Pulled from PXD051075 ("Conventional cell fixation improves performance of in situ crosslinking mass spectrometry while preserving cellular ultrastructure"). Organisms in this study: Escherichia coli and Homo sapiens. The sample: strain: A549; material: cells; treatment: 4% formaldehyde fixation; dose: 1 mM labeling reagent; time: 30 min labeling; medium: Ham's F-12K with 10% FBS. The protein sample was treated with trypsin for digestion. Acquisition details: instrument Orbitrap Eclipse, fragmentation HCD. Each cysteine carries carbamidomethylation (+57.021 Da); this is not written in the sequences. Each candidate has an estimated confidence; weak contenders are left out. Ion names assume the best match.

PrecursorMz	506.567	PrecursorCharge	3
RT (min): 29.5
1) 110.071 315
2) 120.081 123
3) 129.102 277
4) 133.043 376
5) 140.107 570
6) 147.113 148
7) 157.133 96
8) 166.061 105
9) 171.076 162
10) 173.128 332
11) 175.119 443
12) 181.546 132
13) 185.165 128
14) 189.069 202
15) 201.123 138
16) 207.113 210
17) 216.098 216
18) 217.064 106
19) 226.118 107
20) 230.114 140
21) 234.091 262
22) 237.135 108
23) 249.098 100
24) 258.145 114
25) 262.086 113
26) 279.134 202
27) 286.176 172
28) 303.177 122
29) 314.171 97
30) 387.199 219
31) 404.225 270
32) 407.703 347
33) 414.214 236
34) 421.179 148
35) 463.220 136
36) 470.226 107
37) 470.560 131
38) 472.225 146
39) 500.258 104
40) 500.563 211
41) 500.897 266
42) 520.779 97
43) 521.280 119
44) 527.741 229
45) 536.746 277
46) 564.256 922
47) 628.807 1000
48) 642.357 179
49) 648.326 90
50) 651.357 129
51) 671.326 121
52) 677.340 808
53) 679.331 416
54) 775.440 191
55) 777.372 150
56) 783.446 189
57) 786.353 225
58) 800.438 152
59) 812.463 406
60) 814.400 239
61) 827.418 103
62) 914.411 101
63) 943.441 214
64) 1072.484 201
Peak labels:
175.119 → y1+
303.177 → y2+
404.225 → y3+
564.256 → y4+
677.340 → y5+
814.400 → y6+
407.703 → y6++
943.441 → y7+
472.225 → y7++
1072.484 → y8+
536.746 → y8++
628.807 → y9++
679.331 → y10++
262.086 → b2+
421.179 → b6++
387.199 → y3-NH3+
463.220 → y7-H2O++
527.741 → y8-H2O++
133.043 → a1+
234.091 → a2+
500.563 → parent-H2O+++
230.114 → int TQ
286.176 → int TK[Propionyl]
314.171 → int K[Propionyl]E
110.071 → immonium H
500.897 → parent-H2O+++ isotope
Putative peptide: CTK[Propionyl]EEHLCTQR (confidence 90%)
Mods: propionylation on K3
Formula: C60H100N20O22S2
Matched intensity: 56%
Protein: Isoform 2 of Tropomyosin alpha-3 chain (TPM3, P06753-2)
Position in protein: 226-236
Precursor neutral mass: 1516.679 Da